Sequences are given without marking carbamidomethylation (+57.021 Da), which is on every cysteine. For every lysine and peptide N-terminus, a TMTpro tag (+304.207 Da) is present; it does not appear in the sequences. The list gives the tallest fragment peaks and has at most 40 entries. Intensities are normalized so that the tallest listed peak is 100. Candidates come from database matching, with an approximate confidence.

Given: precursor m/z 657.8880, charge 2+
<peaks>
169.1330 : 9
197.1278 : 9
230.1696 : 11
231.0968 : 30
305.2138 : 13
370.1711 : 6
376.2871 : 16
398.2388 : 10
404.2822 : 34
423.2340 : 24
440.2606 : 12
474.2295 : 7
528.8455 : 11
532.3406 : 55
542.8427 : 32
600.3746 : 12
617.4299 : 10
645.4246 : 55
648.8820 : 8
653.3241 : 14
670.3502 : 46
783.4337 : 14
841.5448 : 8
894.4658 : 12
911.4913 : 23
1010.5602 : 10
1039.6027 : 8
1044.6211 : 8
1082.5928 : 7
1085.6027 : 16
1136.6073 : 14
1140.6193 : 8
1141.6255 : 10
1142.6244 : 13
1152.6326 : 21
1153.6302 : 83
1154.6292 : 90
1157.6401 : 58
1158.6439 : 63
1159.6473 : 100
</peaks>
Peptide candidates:
1) VQIPVSRPD - 99%
Modified residues: only the fixed ones
Chemical formula: C52[13C]7H100N14[15N]2O17
Theoretical neutral mass: 1313.7628 Da
Precursor error: -1.0 ppm
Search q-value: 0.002
Source protein: Tight junction protein 1 (TJP1, Q07157)
Residues: 112-120
Protein's organism: Homo sapiens
Specificity: one end was not made by the enzyme
Assigned peaks:
231.0968	y2 +PD
474.2295	y4 +SR
670.3502	y6 +PV
783.4337	y7 +I
911.4913	y8 +Q
404.2822	b1 +V
532.3406	b2 +Q
645.4246	b3 +I
841.5448	b5 +PV
542.8427	b7^2 +SR
370.1711	y3-17
653.3241	y6-17
894.4658	y8-17
376.2871	a1
617.4299	a3
648.8820	prec-18^2
440.2606	int. PVSR
305.2138	intact tag

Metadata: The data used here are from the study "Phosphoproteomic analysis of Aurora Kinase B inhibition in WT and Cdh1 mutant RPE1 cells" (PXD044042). Material from Homo sapiens was analysed. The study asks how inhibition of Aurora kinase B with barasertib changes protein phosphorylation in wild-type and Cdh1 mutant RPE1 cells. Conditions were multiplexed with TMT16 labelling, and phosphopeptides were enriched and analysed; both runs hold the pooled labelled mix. Proteins were proteolysed with trypsin. Instrument: Orbitrap Eclipse; fragmentation: HCD.